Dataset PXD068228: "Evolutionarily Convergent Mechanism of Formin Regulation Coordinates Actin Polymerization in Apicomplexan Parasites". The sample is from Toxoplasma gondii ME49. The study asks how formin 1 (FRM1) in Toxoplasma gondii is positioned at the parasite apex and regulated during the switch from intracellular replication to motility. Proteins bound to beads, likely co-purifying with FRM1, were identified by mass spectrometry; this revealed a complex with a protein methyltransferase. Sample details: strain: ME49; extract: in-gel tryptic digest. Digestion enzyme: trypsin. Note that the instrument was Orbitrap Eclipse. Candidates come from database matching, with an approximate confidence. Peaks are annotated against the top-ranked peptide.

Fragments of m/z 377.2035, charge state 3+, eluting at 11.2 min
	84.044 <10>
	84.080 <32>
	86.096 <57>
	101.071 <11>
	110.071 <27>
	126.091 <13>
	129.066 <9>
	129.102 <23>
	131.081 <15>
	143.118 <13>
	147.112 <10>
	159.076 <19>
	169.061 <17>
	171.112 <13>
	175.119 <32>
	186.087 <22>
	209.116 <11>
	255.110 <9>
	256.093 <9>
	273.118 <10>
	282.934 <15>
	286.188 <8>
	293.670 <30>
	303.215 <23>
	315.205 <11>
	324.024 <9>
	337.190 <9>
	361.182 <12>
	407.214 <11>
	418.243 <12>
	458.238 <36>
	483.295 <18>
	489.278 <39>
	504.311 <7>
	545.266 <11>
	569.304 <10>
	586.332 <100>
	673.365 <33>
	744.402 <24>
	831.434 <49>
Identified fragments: 147.112: y1; 303.215: y2; 418.243: y3; 489.278: y4; 586.332: y5; 293.670: y5²⁺; 673.365: y6; 337.190: y6²⁺; 744.402: y7; 831.434: y8; 171.112: b2; 129.102: y1-H2O; 286.188: y2-NH3; 569.304: y5-NH3; 407.214: y8-H2O²⁺; 143.118: a2; 131.081: int(SA-CO); 159.076: int(SA); 186.087: int(GQ); 255.110: int(GQS-H2O); 273.118: int(GQS); 84.044: immonium Q-NH3; 84.080: immonium K-NH3; 86.096: immonium L/I; 101.071: immonium Q
ID: LGQSASPADRK - 0.99
Mods: none | Molecular formula: C46H80N16O17 | Monoisotopic mass: 1128.5887 Da | Backbone bonds with an ion: 9 of 10 | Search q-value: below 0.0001 | Stretches of unproven order: L1-G2